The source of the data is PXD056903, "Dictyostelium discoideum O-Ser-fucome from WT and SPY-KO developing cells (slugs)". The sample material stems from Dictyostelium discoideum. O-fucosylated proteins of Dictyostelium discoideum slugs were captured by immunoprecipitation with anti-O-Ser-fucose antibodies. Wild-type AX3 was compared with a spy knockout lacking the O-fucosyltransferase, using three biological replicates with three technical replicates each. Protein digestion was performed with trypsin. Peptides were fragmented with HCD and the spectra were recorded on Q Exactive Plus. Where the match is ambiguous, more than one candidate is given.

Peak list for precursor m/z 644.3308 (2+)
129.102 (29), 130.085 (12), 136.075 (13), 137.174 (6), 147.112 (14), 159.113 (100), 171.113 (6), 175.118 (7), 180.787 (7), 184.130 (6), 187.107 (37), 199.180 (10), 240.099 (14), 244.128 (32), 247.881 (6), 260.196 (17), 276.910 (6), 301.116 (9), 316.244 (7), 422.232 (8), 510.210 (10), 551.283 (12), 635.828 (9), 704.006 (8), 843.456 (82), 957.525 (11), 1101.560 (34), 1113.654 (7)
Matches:
1. SVGSNPTQQELK (confidence 90%)
Chemical formula: C53H90N16O21
Calculated monoisotopic mass: 1286.6466 Da
Error: +0.3 ppm
Matched intensity: 73%
Bond coverage: 5 of 11
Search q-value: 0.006
Protein: Calmodulin-like protein (calB, O00897)
Residues: 37-48
Precursor neutral mass: 1286.647 Da
Fragment annotation: 129.10 is y1-H2O, 130.09 is y1-NH3, 147.11 is y1, 159.11 is a2, 187.11 is b2, 244.13 is b3, 260.20 is y2, 422.23 is y7++, 551.28 is y10++, 843.46 is y7, 1101.56 is y10